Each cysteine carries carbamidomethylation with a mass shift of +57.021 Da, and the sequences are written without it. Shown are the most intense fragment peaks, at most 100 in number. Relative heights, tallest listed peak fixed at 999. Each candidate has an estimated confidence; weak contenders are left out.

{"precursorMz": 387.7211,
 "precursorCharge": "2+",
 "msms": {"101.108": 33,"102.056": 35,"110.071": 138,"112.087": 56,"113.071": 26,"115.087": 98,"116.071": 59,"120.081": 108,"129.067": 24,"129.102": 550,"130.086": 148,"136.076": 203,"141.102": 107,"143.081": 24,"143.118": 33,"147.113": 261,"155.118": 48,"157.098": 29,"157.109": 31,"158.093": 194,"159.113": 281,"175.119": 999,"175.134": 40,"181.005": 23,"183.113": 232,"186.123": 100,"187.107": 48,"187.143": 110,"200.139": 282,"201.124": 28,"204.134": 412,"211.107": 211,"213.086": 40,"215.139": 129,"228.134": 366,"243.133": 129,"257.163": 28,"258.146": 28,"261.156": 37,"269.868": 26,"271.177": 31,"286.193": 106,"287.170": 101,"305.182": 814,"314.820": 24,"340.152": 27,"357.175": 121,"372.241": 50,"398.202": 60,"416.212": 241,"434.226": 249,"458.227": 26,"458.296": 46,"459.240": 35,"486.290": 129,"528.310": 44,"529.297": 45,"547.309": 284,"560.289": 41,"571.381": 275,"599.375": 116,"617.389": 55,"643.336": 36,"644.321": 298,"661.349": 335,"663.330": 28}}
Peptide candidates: {"INLETGK": 0.99}
PTMs: none; Chemical formula: C33H59N9O12; Calculated mass: 773.4283 Da; Explained intensity: 56%; Bond coverage: 6 of 6; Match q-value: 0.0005; Protein: 40S ribosomal protein S4 (NCU02181, Q7SE03); Protein positions: 162-168; Observed mass: 773.428 Da
Annotated peaks:
m/z 101.108: imm. K
m/z 102.056: imm. E
m/z 129.102: y1-H2O
m/z 130.086: y1-NH3
m/z 147.113: y1
m/z 186.123: y2-H2O
m/z 187.107: y2-NH3
m/z 200.139: a2
m/z 204.134: y2
m/z 211.107: b2-NH3
m/z 215.139: int. LE-CO
m/z 228.134: b2
m/z 243.133: int. LE
m/z 287.170: y3-H2O
m/z 305.182: y3
m/z 357.175: int. NLE
m/z 416.212: y4-H2O
m/z 434.226: y4
m/z 458.227: int. NLET
m/z 529.297: y5-H2O
m/z 547.309: y5
m/z 643.336: y6-H2O
m/z 644.321: y6-NH3
m/z 661.349: y6

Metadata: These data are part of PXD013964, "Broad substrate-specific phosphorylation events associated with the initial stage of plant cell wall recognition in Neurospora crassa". The biological source of the sample is Neurospora crassa. Conditions of this sample: strain: FGSC 2489; genotype: wild type; medium: Vogel's salts, pre-grown on 2% sucrose; treatment: glucomannodextrins; dose: 2 mM; time: 2 minute. The proteins underwent trypsin digestion. The peptides were measured on Q Exactive.